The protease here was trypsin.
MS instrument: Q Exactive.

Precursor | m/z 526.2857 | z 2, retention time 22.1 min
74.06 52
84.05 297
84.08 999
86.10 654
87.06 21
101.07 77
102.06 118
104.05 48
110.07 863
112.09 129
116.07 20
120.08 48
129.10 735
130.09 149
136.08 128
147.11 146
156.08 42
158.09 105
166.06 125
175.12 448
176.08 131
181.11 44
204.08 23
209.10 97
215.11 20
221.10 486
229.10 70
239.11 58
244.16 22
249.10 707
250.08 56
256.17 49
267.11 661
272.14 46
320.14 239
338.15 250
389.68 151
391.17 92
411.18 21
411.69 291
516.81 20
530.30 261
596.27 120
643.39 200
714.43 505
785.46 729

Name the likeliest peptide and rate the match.
EHAAILQNR
P(correct): 99%

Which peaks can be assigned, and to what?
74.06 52 n/a
84.05 297 immonium E-H2O
84.08 999 n/a
86.10 654 immonium L/I
87.06 21 immonium N
101.07 77 immonium Q
102.06 118 a(1)
104.05 48 n/a
110.07 863 immonium H
112.09 129 immonium R-NH3
116.07 20 n/a
120.08 48 n/a
129.10 735 n/a
130.09 149 n/a
136.08 128 n/a
147.11 146 n/a
156.08 42 n/a
158.09 105 y(1)-NH3
166.06 125 n/a
175.12 448 y(1)
176.08 131 n/a
181.11 44 internal HA-CO
204.08 23 n/a
209.10 97 internal HA
215.11 20 n/a
221.10 486 n/a
229.10 70 n/a
239.11 58 a(2)
244.16 22 n/a
249.10 707 b(2)-H2O
250.08 56 n/a
256.17 49 internal AAI
267.11 661 b(2)
272.14 46 y(2)-NH3
320.14 239 b(3)-H2O
338.15 250 b(3)
389.68 151 n/a
391.17 92 b(4)-H2O
411.18 21 n/a
411.69 291 n/a
516.81 20 n/a
530.30 261 y(4)
596.27 120 n/a
643.39 200 y(5)
714.43 505 y(6)
785.46 729 y(7)

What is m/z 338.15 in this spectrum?
The peak at m/z 338.15 belongs to b(3), i.e. the first 3 residues (EHA), charge 1+.

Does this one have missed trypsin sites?
Zero.